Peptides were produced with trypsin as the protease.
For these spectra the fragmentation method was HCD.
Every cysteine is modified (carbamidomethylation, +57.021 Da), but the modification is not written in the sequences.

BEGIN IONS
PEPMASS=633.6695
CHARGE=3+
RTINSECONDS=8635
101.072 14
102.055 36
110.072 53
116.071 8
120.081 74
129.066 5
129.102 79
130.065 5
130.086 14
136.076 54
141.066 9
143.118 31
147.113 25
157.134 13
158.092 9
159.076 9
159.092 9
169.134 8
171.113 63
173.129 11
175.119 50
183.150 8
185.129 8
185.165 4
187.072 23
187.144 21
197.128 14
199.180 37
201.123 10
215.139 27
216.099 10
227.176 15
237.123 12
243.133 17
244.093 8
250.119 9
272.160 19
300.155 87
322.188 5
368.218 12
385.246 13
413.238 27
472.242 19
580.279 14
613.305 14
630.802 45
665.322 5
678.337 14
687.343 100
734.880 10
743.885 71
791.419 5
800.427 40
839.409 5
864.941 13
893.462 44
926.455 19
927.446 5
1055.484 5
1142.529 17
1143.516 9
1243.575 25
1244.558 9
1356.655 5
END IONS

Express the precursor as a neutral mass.
Mass (neutral) 1897.987 Da, computed as (m/z − 1.00728) × 3.

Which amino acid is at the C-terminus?
R, that is, arginine.

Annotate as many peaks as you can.
101.072 Imm-Q | 102.055 Imm-E | 120.081 Imm-F | 136.076 Imm-Y | 143.118 a2 | 158.092 y1-NH3 | 159.076 int GE-CO | 171.113 b2 | 175.119 y1 | 187.072 int GE | 187.144 int LT-CO | 197.128 int LT-H2O | 199.180 int LI-CO | 215.139 int LT | 227.176 int LI | 243.133 int EL | 272.160 a3 | 300.155 b3 | 322.188 y2 | 385.246 a4 | 413.238 b4 | 472.242 y7^2 | 580.279 y9^2 | 613.305 y4 | 630.802 y10^2 | 678.337 y11-H2O^2 | 687.343 y11^2 | 734.880 y12-H2O^2 | 743.885 y12^2 | 791.419 y13-H2O^2 | 800.427 y13^2 | 839.409 y6-NH3 | 864.941 y14^2 | 893.462 y15^2 | 926.455 y7-NH3 | 1055.484 y8-NH3 | 1142.529 y9-NH3 | 1243.575 y10-NH3 | 1356.655 y11-NH3

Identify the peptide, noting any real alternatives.
1. LGELILTSESSRYQFR, firm, 99%

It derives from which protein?
Large ribosomal subunit protein mL62 (MRPL58, Q14197), residues 130 to 145.

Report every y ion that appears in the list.
y1, y2, y4, y7, y9, y10, y11, y12, y13, y14 and y15.